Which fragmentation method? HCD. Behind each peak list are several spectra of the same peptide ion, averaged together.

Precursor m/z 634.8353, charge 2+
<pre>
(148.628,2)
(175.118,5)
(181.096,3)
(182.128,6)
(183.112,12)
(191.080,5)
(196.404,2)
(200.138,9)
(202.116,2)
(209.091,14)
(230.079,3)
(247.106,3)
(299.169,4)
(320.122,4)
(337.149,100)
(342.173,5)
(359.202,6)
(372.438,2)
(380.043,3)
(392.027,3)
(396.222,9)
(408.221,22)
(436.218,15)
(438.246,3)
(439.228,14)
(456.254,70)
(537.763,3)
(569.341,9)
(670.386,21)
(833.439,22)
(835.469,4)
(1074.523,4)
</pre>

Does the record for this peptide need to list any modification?
The answer is yes: cyclisation to pyroglutamate on E1.

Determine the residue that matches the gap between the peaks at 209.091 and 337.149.
A residue mass of 128.059, that of glutamine (Q), matches the observed gap of 128.058.

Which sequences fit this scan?
E(-18.01)PQVYTLPPSR
ID confidence: 99%

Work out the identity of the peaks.
175.118 = y1 | 181.096 = a2 | 191.080 = b2-18 | 209.091 = b2 | 320.122 = b3-17 | 337.149 = b3 | 342.173 = y3-17 | 359.202 = y3 | 408.221 = y7-18^2+ | 436.218 = b4 | 438.246 = y4-18 | 439.228 = y4-17 | 456.254 = y4 | 569.341 = y5 | 670.386 = y6